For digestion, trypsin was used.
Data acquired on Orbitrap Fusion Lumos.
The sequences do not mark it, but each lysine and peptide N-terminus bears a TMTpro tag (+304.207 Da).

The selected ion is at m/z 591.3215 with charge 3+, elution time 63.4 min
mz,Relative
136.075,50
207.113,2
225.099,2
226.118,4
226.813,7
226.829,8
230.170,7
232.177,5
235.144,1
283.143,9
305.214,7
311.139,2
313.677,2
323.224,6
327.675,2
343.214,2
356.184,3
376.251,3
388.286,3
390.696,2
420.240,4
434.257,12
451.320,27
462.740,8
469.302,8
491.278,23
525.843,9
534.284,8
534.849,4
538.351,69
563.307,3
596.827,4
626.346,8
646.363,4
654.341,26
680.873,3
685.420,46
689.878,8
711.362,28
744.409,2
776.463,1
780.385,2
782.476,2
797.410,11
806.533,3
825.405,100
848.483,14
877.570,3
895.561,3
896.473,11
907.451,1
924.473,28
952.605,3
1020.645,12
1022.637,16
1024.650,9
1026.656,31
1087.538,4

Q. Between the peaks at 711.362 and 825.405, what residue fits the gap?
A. That is a gap of 114.043, so it matches asparagine (N) (residue mass 114.043).

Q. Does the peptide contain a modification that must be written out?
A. No modification to report.

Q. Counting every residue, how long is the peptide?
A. Length: 10 residues.

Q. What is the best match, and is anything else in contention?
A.
1. EGYGNVYFSK: secure

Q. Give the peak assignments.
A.
m/z 825.405: b5+
m/z 538.351: y2+
m/z 136.075: Y immonium
m/z 685.420: y3+
m/z 711.362: b4+
m/z 924.473: b6+
m/z 451.320: y1+
m/z 654.341: b3+
m/z 491.278: b2+
m/z 848.483: y4+
m/z 434.257: b1+
m/z 797.410: a5+
m/z 896.473: a6+
m/z 283.143: internal-YF-CO
m/z 626.346: a3+
m/z 305.214: cleaved tag
m/z 1087.538: b7+
m/z 311.139: internal-YF
m/z 343.214: y3++
m/z 907.451: b6-NH3+

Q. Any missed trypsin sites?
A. None present.